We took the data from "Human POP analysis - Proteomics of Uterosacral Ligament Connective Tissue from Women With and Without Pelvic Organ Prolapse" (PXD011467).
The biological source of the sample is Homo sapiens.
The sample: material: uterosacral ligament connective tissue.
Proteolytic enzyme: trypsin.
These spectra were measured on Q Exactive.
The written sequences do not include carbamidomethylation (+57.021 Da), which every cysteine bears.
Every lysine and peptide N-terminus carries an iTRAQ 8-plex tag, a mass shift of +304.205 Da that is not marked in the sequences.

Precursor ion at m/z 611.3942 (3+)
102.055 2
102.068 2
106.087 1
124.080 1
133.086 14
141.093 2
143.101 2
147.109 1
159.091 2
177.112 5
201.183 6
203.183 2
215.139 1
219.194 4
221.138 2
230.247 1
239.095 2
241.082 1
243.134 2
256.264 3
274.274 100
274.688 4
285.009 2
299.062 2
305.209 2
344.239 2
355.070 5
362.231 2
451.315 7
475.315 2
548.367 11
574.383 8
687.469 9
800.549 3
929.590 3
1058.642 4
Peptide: GIVLLEELLPK
ID confidence: 99%
PTMs: only the fixed ones
Chemical formula: C72[13C]14H150N18[15N]2O22
Precursor mass error: -2.0 ppm
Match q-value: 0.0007
Organism: Homo sapiens
Observed mass: 1831.161 Da
Marked peaks:
102.055,Imm-E
274.688,y2 2+
305.209,whole tag
362.231,b1
451.315,y1
475.315,b2
548.367,y2
574.383,b3
687.469,b4
800.549,b5
929.590,b6
1058.642,b7